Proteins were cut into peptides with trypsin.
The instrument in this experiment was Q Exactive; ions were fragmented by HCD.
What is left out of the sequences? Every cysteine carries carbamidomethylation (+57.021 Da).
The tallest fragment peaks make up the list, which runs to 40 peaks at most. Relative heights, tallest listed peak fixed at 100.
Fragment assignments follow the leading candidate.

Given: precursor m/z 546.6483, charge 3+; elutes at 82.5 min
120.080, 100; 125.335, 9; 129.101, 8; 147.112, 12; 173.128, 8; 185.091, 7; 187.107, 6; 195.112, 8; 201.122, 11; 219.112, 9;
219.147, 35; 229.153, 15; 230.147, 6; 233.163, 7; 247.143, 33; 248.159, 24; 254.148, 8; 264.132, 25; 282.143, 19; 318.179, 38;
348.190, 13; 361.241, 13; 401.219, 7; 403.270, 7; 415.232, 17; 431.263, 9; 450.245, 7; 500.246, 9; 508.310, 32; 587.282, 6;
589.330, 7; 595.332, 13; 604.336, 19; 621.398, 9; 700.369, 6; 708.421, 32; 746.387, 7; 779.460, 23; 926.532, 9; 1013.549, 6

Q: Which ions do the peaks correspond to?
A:
* 147.11 = y(1) +K
* 248.16 = y(2) +T
* 361.24 = y(3) +L
* 508.31 = y(4) +F
* 621.40 = y(5) +I
* 708.42 = y(6) +S
* 779.46 = y(7) +A
* 926.53 = y(8) +F
* 1013.55 = y(9) +S
* 604.34 = y(11)++ +PP
* 247.14 = b(2) +VF
* 318.18 = b(3) +A
* 431.26 = b(4) +I
* 129.10 = y(1)-H2O
* 230.15 = y(2)-H2O
* 595.33 = y(11)-H2O++
* 219.15 = a(2)
* 403.27 = a(4)
* 173.13 = int. SI-CO
* 185.09 = int. PS
* 195.11 = int. PP
* 201.12 = int. SI
* 219.11 = int. FA
* 264.13 = int. PPS-H2O
* 282.14 = int. PPS
* 348.19 = int. SIF
* 500.25 = int. PPSFA
* 587.28 = int. PPSFAS
* 120.08 = imm. F

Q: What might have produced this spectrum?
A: VFAIPPSFASIFLTK
Conf.: almost certain

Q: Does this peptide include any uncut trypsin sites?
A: Zero.

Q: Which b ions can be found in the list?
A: b2, b3 and b4.

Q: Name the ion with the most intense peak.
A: The peak at m/z 120.080 is the ion imm. F, which here means the immonium ion of phenylalanine.

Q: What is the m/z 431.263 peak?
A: The peak at m/z 431.263 belongs to b(4), i.e. the first 4 residues (VFAI), charge 1+.